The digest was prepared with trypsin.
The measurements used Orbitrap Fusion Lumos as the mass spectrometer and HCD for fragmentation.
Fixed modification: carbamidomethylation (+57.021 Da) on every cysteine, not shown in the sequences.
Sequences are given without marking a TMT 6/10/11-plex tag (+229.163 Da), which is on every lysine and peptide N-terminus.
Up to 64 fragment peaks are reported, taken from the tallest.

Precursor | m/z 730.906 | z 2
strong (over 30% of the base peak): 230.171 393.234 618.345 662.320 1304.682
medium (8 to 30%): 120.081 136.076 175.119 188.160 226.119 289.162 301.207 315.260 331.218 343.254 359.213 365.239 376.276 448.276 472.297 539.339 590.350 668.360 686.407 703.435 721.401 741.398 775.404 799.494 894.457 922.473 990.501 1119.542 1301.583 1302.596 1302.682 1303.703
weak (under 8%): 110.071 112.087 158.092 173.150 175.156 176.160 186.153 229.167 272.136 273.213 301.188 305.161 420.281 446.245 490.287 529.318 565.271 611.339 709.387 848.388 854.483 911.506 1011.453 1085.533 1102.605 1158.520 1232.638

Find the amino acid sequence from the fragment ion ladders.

The precursor has m/z 730.906 and charge 2+, which gives a neutral mass of 1459.797 Da.

From a start of water plus a proton (19.018), the y ions read from the C-terminal end:
y1 376.276: +357.258 = K(+229.16)
y2 539.339: +163.063 = Y
y3 686.407: +147.068 = F
y4 799.494: +113.087 = L/I
y ion 1102.605: +303.111 = a gap (residues unknown)
From the final y ion to the whole peptide (MH+): 358.20 = E with the terminal +229.16

The b ladder begins at 1.007 (a proton) and is read from the N-terminus:
b1 359.213: +358.206 = E with the terminal +229.16
b2 446.245: +87.032 = S
b4 662.320: +216.075 = a gap consistent with D + T, or E + S
b5 775.404: +113.084 = L/I
b6 922.473: +147.069 = F
b7 1085.533: +163.060 = Y
Taking water and the last b ion from MH+ leaves 357.26 = K(+229.16)

Together the steps give ES[216.075 Da]LFYK, with each open stretch written as its mass. Leu and Ile weigh the same, so both are written L.

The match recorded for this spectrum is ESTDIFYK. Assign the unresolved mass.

216.075: TD, 216.075 by calculation
Whole peptide: calculated 1459.796 Da, measured 1459.797.

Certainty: high
Assigned peaks: 230.171 (whole tag), 662.320 (b4), 120.081 (imm(F)), 376.276 (y1), 686.407 (y3), 775.404 (b5), 359.213 (b1), 539.339 (y2), 922.473 (b6), 799.494 (y4), 136.076 (imm(Y)), 331.218 (a1), 1102.605 (y7), 446.245 (b2), 1085.533 (b7)